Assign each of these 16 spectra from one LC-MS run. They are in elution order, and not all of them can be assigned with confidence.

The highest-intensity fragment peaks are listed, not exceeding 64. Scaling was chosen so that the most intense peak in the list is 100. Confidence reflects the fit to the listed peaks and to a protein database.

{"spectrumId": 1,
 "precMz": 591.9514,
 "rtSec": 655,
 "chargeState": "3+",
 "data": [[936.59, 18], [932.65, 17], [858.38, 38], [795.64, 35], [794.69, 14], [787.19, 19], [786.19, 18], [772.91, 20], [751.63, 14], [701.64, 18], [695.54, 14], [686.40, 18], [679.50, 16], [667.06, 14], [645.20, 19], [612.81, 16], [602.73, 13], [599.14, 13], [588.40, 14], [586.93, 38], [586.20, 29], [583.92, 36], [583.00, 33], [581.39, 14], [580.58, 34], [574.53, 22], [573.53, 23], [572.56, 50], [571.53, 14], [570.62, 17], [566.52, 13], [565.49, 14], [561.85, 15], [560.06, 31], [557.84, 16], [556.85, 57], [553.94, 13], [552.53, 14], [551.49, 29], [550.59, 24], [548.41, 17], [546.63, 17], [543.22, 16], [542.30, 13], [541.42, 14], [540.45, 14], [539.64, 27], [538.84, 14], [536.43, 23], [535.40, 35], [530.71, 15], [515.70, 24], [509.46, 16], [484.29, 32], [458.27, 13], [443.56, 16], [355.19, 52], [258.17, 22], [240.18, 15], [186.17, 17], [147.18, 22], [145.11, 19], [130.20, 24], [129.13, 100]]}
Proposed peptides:
  ANAGKSNDTKDN[Deamidated]DGLPR, 40%
Ions assigned: 186.17 b2, 240.18 b3-NH3, 458.27 y8++, 586.20 precursor-H2O+++, 667.06 y12++ or b13++, 695.54 b14++, 787.19 y7

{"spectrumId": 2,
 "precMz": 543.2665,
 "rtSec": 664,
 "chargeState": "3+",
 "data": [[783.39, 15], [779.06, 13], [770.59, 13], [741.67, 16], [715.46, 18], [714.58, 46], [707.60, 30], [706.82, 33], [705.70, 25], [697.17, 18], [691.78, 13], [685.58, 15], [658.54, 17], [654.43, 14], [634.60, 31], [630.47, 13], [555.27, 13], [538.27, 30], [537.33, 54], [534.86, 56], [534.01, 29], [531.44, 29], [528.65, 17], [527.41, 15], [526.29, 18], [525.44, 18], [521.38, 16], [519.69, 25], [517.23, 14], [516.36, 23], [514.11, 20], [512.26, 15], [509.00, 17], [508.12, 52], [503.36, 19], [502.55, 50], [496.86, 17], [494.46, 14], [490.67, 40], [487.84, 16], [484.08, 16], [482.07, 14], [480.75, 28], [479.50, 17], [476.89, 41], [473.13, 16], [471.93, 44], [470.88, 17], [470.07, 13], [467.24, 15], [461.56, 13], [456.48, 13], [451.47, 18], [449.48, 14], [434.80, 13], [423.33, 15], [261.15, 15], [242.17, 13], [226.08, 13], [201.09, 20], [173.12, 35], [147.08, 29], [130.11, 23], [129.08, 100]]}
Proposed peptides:
  AEC[Carbamidomethyl]H[Carbamidomethyl]VENTKLQNK, 75%
Ions assigned: 129.08 y1-H2O, 147.08 y1, 173.12 a2, 201.09 b2, 261.15 y2, 423.33 y7++ or y10+++, 449.48 b7++, 476.89 y11+++, 487.84 y8++, 490.67 b8-H2O++, 502.55 y4, 503.36 y4 M+1, 555.27 b4, 630.47 y5, 634.60 y10++, 714.58 y11++, 741.67 b12++, 779.06 y12++, 783.39 b6

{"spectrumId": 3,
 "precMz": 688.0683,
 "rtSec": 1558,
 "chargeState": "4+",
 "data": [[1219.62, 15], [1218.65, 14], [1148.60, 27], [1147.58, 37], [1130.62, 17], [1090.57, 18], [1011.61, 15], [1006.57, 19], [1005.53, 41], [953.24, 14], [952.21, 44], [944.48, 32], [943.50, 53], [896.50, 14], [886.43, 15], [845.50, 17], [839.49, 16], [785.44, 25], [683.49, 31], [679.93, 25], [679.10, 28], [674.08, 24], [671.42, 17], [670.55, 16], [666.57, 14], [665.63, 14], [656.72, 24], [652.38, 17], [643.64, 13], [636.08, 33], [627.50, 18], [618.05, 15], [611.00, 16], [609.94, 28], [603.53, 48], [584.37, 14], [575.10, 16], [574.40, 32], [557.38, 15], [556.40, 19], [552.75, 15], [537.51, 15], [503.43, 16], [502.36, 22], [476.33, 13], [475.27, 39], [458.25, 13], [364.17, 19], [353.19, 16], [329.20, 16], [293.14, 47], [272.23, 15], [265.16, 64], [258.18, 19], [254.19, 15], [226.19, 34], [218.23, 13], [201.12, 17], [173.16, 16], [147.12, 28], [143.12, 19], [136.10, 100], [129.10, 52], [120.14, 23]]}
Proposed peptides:
  YEAEQPKPSGTDVGAAGFGTNDHGSQK at M+1, 99%
Ions assigned: 120.14 imm(F), 129.10 y1-H2O, 136.10 imm(Y), 147.12 y1, 258.18 y2-NH3, 265.16 a2, 293.14 b2, 364.17 b3, 475.27 b4-H2O, 476.33 b4-H2O M+1, 556.40 y5, 574.40 y11++, 609.94 y12++, 652.38 b12++, 671.42 y6, 674.08 y14++, 683.49 precursor-H2O++++, 785.44 y7, 886.43 y8, 943.50 y9 or b8, 952.21 y20++, 1090.57 y10, 1147.58 y11, 1148.60 y11 M+1, 1218.65 y12, 1219.62 y25-H2O++

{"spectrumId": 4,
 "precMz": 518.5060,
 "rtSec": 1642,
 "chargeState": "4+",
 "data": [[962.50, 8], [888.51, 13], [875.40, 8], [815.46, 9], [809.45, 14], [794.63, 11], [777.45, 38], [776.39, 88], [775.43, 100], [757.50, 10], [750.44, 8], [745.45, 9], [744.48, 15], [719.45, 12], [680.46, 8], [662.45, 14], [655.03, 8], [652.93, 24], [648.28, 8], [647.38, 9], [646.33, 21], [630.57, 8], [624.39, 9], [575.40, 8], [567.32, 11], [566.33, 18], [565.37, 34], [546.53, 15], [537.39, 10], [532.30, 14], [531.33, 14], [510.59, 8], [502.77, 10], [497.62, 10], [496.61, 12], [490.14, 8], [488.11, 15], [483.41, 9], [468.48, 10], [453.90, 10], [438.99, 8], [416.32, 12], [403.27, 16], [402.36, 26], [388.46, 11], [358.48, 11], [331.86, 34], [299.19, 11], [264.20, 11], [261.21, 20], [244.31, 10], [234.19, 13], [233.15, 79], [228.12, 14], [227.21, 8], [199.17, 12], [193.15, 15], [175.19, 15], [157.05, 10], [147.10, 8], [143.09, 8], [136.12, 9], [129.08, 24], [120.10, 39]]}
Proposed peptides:
  VGAVDMDVH[Carbamidomethyl]QSVGGPYNIR, 50%
  VGAVDMD[Carbamidomethyl]VHQSVGGPYNIR, 10%
  VGAVDM[Carbamidomethyl]DVHQSVGGPYNIR, 5%
The site of the modification is ambiguous.
Ions assigned, taking the likeliest candidate: 136.12 imm(Y), 175.19 y1, 228.12 b3, 331.86 y5++, 402.36 y3, 565.37 y4, 662.45 y5, 719.45 y6, 815.46 y14++, 875.40 y8, 962.50 y9

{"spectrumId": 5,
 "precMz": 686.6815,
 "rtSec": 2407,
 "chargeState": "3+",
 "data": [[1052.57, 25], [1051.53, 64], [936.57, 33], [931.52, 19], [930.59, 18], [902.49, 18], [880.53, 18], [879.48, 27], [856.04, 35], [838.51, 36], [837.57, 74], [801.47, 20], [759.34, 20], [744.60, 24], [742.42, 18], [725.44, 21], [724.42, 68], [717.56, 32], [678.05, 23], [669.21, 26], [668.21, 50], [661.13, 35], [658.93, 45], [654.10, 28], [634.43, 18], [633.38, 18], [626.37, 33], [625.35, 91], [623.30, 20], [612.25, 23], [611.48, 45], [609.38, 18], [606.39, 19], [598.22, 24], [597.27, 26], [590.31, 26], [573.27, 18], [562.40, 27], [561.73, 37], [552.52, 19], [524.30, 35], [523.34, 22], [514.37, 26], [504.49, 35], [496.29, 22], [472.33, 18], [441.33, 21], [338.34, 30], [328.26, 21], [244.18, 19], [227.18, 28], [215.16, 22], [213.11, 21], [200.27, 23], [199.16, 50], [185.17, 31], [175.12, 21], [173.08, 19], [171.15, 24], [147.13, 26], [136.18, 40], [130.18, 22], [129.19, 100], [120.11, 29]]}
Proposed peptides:
  C[Pyro-carbamidomethyl]LKEEVHKDVLVTGEYR, 60%
Ions assigned: 136.18 imm(Y), 175.12 y1, 338.34 y2, 496.29 b4-H2O, 504.49 b8++, 514.37 b4, 524.30 y4, 561.73 b9++, 590.31 y10++, 611.48 b10++, 625.35 y5, 626.37 y5 M+1, 658.93 y11++, 668.21 b11++, 717.56 b12++, 724.42 y6, 725.44 y6 M+1, 742.42 b6, 837.57 y7 or y14++, 879.48 b7, 880.53 b7 M+1, 936.57 y8, 1051.53 y9, 1052.57 y9 M+1

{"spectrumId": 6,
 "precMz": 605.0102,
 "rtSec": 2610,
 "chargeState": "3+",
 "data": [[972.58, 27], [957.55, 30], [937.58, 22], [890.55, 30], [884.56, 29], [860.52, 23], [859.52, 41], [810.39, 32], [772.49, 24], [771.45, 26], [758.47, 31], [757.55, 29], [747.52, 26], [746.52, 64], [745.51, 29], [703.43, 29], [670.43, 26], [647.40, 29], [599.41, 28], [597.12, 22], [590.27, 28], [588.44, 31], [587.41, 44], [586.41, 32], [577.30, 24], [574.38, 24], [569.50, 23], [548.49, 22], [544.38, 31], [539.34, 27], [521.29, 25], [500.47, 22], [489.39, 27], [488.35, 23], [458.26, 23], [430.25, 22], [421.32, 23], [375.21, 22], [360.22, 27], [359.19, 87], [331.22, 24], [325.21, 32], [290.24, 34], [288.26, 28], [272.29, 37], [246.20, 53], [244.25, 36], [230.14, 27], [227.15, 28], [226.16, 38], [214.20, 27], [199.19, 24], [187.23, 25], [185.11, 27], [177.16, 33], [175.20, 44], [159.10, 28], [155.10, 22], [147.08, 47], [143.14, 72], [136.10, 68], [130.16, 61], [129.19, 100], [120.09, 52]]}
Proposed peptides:
  [Carbamidomethyl]-LKEDNLALLSDLKQR, 65%
Ions assigned: 143.14 a1, 175.20 y1, 272.29 b4++, 325.21 y8+++, 421.32 b7++ or y7-H2O++, 430.25 y7++, 544.38 y4, 548.49 y14+++, 599.41 precursor-H2O+++, 746.52 y6, 747.52 y6 M+1, 859.52 y7, 860.52 y7 M+1, 972.58 y8

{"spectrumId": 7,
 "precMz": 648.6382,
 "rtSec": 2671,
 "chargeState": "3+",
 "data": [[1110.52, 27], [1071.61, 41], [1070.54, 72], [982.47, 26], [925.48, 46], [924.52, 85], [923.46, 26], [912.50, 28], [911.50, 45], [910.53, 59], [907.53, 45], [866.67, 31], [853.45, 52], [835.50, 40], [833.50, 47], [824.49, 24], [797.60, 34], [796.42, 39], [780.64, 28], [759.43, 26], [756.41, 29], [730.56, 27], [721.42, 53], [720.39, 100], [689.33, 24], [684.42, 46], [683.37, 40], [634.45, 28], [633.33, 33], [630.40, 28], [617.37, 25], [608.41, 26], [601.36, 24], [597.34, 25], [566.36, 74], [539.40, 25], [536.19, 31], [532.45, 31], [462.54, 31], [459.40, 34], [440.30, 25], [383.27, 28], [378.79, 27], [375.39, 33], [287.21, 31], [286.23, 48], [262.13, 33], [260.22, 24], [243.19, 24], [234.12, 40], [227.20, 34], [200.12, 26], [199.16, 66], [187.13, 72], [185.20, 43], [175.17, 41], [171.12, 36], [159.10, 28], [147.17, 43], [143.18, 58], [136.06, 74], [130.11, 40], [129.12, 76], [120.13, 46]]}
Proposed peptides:
  DHVDSELGEQLSTEVER at M+1, 99%
Ions assigned: 175.17 y1, 234.12 b4++, 532.45 y4, 633.33 y5, 683.37 b6, 720.39 y6, 721.42 y6 M+1, 796.42 b7 or y14++, 833.50 y7, 853.45 b8, 982.47 b9, 1110.52 b10

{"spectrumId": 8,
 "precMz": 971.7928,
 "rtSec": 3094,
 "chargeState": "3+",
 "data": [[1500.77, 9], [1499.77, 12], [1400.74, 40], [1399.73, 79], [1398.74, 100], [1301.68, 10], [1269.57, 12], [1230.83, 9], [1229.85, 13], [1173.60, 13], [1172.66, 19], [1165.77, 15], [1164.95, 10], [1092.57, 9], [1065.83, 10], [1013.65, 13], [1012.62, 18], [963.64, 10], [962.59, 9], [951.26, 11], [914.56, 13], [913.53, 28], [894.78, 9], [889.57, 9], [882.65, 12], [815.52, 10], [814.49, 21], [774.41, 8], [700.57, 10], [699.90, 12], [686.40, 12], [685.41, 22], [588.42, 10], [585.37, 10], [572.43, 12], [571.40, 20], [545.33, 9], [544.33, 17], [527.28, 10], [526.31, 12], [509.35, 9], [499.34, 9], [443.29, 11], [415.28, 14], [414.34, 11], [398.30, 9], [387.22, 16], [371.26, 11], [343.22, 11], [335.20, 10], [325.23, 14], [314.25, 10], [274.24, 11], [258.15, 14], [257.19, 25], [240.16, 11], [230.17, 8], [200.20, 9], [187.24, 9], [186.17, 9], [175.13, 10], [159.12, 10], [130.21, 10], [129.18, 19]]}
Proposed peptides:
  ITQLEAQTQH[Carbamidomethyl]FAEEGHFDADALQEK, 25%
  ITQLEAQTQHFAEEGH[Carbamidomethyl]FDADALQEK, 20%
  ITQLEAQTQHFAEE[Carbamidomethyl]GHFDADALQEK, 15%
  ITQLEAQTQHFAE[Carbamidomethyl]EGHFDADALQEK, 10%
The site of the modification is ambiguous.
Ions assigned, taking the likeliest candidate: 129.18 y1-H2O, 187.24 a2, 325.23 b3-H2O, 343.22 b3, 387.22 y3-NH3, 499.34 y4-H2O, 571.40 y5-NH3, 585.37 b5, 588.42 y5, 685.41 y6-H2O, 686.40 y6-H2O M+1, 774.41 y7, 889.57 y8, 951.26 y16++, 1065.83 y18++, 1164.95 y20++, 1229.85 y21++

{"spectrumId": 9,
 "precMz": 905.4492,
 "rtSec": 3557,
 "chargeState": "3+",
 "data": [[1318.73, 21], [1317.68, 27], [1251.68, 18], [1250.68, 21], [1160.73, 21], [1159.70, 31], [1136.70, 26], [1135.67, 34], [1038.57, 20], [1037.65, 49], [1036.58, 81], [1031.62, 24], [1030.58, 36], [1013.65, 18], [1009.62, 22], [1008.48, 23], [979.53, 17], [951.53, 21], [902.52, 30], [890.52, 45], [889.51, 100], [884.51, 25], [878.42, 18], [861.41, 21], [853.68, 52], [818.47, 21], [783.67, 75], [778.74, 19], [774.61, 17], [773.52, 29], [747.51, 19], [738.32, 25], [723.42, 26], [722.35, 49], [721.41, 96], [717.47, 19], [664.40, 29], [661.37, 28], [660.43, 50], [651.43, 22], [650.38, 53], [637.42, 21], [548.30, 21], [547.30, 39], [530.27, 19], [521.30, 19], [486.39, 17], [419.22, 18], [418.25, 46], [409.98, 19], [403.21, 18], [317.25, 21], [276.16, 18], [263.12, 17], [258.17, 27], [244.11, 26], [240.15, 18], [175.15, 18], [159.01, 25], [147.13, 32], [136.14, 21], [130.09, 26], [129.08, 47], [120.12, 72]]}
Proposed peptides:
  AAIH[Carbamidomethyl]AEAPAFVDM[Oxidation]GTEQEILETGIK, 50%
Ions assigned: 120.12 imm(F), 129.08 y1-H2O or b3++, 147.13 y1, 317.25 y3, 409.98 b8++, 418.25 y4, 419.22 y4 M+1, 521.30 b5, 530.27 y5-NH3, 547.30 y5, 650.38 b6, 651.43 b6 M+1, 660.43 y6, 661.37 y6 M+1, 721.41 b7, 722.35 b7 M+1, 773.52 y7, 774.61 y7 M+1, 778.74 b15++, 818.47 b8, 884.51 y8-H2O, 889.51 b9, 890.52 b9 M+1, 902.52 y8, 1013.65 y9-NH3, 1030.58 y9, 1031.62 y9 M+1, 1036.58 b10, 1037.65 b10 M+1, 1135.67 b11, 1136.70 b11 M+1, 1159.70 y10, 1160.73 y10 M+1, 1250.68 b12, 1251.68 b12 M+1, 1317.68 y12, 1318.73 y12 M+1

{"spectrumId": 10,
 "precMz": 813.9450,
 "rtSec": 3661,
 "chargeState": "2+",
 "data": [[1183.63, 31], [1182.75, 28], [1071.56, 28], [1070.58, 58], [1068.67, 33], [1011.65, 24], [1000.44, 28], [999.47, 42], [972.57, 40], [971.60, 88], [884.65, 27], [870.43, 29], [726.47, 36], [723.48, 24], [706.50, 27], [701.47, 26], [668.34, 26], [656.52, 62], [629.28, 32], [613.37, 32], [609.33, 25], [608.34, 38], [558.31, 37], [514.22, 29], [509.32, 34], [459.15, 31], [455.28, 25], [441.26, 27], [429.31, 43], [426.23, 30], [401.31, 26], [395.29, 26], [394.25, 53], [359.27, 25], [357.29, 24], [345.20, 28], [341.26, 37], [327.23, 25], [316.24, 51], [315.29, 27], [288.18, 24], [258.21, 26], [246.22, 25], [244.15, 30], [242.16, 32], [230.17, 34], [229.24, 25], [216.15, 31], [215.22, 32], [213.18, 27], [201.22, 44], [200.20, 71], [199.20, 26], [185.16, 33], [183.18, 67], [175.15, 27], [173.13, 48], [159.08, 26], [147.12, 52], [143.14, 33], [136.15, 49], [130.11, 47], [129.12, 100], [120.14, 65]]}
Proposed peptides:
  [Carbamidomethyl]-SGNLKVPDWVDLVK, 75%
Ions assigned: 129.12 y1-H2O, 147.12 y1, 159.08 imm(W), 229.24 y2-NH3, 246.22 y2, 288.18 a3, 316.24 b3, 341.26 y3-H2O, 359.27 y3, 401.31 a4, 429.31 b4, 656.52 b6, 971.60 y8, 972.57 y8 M+1, 1070.58 y9, 1071.56 y9 M+1

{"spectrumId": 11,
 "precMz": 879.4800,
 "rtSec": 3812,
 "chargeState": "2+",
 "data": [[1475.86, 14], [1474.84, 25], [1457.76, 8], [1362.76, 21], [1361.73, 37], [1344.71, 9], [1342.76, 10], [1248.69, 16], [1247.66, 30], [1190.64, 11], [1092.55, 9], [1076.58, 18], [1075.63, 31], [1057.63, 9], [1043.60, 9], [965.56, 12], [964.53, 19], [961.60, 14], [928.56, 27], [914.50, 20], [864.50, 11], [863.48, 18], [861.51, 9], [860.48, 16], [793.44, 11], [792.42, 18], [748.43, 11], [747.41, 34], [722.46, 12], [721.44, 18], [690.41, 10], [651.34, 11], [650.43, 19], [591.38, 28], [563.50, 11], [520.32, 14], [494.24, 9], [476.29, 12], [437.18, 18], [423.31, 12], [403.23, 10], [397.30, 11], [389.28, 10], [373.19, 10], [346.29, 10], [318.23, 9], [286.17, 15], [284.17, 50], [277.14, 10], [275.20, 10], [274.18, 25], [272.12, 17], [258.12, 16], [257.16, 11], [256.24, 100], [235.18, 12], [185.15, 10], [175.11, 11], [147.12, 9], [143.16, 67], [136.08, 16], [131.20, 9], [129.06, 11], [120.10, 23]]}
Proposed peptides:
  [Carbamidomethyl]-LLLNGDNTLGVAFTPR, 65%
Ions assigned: 120.10 imm(F), 143.16 a1, 175.11 y1, 256.24 a2, 272.12 y2, 284.17 b2, 373.19 y3, 397.30 b3, 494.24 b4-NH3, 520.32 y4, 591.38 y5, 690.41 y6, 747.41 y7, 748.43 y7 M+1, 860.48 y8, 861.51 y8 M+1, 961.60 y9, 1057.63 y10-H2O, 1075.63 y10, 1076.58 y10 M+1, 1190.64 y11, 1247.66 y12, 1248.69 y12 M+1, 1344.71 y13-NH3, 1361.73 y13, 1362.76 y13 M+1, 1457.76 y14-NH3, 1474.84 y14, 1475.86 y14 M+1

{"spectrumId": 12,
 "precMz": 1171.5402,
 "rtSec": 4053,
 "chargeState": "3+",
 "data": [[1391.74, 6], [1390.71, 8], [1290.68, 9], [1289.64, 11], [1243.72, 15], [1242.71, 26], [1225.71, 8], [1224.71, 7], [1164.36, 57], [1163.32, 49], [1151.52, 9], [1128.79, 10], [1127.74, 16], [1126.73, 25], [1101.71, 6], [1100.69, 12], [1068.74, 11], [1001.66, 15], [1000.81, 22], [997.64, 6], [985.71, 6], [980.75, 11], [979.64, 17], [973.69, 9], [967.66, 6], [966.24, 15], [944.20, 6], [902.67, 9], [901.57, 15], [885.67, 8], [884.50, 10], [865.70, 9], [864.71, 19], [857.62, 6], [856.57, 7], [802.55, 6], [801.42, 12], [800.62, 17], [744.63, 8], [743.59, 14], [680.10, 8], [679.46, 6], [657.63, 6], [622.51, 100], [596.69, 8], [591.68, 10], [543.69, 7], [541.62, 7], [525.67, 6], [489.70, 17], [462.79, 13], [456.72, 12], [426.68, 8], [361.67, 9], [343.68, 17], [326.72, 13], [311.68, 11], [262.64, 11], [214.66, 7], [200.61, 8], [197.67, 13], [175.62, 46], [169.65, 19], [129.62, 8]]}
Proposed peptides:
  NIQAM[Oxidation]NNVLENPVEPVNDDTYFDC[Carbamidomethyl]LETVSR, 90%
Ions assigned: 591.68 y5, 864.71 y7, 865.70 y7 M+1, 884.50 b8-NH3, 901.57 b8, 902.67 b8 M+1, 966.24 y16++, 979.64 y8, 980.75 y8 M+1, 997.64 b9-NH3, 1126.73 y9, 1127.74 y9 M+1, 1289.64 y10, 1290.68 y10 M+1, 1390.71 y11, 1391.74 y11 M+1

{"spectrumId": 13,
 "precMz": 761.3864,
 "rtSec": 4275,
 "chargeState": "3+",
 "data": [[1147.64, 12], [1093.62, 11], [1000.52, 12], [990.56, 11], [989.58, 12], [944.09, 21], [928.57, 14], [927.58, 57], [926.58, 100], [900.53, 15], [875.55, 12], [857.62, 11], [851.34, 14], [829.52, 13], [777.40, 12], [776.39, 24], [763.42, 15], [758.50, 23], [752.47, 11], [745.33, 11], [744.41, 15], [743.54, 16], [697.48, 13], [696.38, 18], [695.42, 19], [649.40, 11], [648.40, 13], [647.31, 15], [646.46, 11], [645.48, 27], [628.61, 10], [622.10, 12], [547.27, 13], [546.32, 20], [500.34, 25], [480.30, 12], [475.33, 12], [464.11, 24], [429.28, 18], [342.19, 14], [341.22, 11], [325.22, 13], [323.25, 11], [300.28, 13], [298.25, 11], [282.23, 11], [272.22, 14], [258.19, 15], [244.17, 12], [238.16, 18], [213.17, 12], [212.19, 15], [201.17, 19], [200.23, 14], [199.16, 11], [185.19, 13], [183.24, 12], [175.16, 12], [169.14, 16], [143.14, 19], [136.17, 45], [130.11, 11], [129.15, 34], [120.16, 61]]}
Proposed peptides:
  [Carbamidomethyl]-LEEAFEVGGFGYPALVAVNSR, 70%
Ions assigned: 120.16 imm(F), 136.17 imm(Y), 143.14 a1, 175.16 y1, 238.16 y4++, 244.17 y2-H2O, 272.22 a2, 282.23 b2-H2O, 300.28 b2, 323.25 y6++, 429.28 b3, 475.33 y4, 500.34 b4, 546.32 y5, 645.48 y6, 646.46 y6 M+1, 647.31 b5, 758.50 y7, 776.39 b6, 777.40 b6 M+1, 829.52 y8, 875.55 b7, 926.58 y9, 989.58 b9

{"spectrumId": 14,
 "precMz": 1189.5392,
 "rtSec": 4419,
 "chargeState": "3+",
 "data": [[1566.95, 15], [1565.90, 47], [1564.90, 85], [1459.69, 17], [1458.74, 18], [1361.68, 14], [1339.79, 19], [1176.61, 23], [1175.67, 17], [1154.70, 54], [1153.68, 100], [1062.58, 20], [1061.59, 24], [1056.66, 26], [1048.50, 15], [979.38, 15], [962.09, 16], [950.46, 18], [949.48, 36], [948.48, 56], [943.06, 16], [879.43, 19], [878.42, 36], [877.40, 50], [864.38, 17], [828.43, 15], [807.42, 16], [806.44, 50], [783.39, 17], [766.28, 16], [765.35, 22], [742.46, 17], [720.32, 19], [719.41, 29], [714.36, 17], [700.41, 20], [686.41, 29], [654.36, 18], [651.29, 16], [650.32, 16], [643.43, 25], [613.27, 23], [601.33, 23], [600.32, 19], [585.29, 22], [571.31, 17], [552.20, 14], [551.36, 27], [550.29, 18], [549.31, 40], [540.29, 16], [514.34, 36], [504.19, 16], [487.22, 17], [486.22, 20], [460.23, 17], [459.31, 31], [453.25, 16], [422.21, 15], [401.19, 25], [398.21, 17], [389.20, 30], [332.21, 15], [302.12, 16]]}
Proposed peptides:
  NFC[Carbamidomethyl]EVDVDVVDC[Carbamidomethyl]PNLQNSPWNLAASGIC[Carbamidomethyl]GNAK at M+3, 98%
Ions assigned: 332.21 y3, 389.20 y4, 422.21 b3, 549.31 y5, 550.29 y5 M+1, 551.36 b4, 650.32 b5, 719.41 y7, 765.35 b6, 806.44 y8, 807.42 y8 M+1, 864.38 b7, 877.40 y9, 878.42 y9 M+1, 948.48 y10, 949.48 y10 M+1, 979.38 b8, 1056.66 y20++, 1061.59 y11, 1062.58 y11 M+1, 1175.67 y12, 1361.68 y13, 1458.74 y14, 1459.69 y14 M+1

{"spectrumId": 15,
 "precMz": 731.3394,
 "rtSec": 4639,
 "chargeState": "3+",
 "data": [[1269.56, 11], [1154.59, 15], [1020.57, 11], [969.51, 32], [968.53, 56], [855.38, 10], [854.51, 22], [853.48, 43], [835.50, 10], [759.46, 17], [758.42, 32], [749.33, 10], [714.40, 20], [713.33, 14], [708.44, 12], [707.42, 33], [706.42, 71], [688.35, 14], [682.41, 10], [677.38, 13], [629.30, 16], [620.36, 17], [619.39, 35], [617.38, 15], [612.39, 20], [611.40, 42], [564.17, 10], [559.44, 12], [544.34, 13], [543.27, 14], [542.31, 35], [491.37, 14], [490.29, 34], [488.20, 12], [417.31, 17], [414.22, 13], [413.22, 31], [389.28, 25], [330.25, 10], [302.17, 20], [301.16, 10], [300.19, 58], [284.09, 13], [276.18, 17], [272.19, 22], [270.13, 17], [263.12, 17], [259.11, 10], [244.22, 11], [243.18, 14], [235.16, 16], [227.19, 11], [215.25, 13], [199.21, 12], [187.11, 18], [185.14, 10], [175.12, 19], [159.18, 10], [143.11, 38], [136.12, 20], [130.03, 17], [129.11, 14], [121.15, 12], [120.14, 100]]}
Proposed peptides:
  [Carbamidomethyl]-IEIESFFDGEDFSETLTR, 70%
Ions assigned: 120.14 imm(F), 143.11 a1, 175.12 y1, 272.19 a2, 276.18 y2, 300.19 b2, 389.28 y3, 413.22 b3, 490.29 y4, 491.37 y4 M+1, 542.31 b4, 543.27 b4 M+1, 611.40 b5-H2O, 612.39 b5-H2O M+1, 619.39 y5, 620.36 y5 M+1, 629.30 b5, 688.35 y6-H2O, 706.42 y6, 707.42 y6 M+1, 758.42 b6-H2O, 759.46 b6-H2O M+1, 835.50 y7-H2O, 853.48 y7, 854.51 y7 M+1, 968.53 y8, 969.51 y8 M+1, 1020.57 b8-H2O, 1154.59 y10, 1269.56 y11

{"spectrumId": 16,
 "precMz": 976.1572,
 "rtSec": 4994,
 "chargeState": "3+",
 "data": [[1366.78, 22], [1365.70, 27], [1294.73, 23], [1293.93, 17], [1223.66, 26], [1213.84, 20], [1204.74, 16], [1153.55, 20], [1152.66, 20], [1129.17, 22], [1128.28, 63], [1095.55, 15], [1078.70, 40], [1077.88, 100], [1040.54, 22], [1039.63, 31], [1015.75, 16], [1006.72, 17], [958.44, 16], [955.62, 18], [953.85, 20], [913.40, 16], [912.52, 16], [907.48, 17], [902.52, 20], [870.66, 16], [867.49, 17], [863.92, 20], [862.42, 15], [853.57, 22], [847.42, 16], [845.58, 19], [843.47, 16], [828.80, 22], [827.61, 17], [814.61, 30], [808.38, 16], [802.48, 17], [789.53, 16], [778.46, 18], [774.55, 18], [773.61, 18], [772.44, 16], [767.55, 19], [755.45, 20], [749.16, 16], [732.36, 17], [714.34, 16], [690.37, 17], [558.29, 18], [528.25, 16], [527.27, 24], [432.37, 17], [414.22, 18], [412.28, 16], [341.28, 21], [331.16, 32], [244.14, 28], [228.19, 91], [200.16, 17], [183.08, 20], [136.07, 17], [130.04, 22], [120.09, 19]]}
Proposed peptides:
  INIC[Carbamidomethyl]GLTPSNIDYVAAAIHDVVC[Carbamidomethyl]NAPK at M+1, 95%
Ions assigned: 136.07 imm(Y), 200.16 a2, 228.19 b2, 244.14 y2, 341.28 b3, 412.28 y4-NH3, 558.29 b5, 755.45 b7-NH3, 772.44 b7, 814.61 y15++, 902.52 y8, 1039.63 y9, 1040.54 y9 M+1, 1077.88 y20++, 1128.28 y21++, 1152.66 y10, 1223.66 y11, 1294.73 y12, 1365.70 y13, 1366.78 y13 M+1

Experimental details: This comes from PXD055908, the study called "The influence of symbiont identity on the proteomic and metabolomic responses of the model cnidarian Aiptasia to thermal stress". The sample derives from Exaiptasia diaphana. Sample details: material: host tissue fraction (symbionts removed). Enzymatic digestion was performed using trypsin. How were the spectra acquired? On Orbitrap Fusion Lumos, using HCD. Low-resolution MS/MS; allow 0.5 m/z on fragment masses.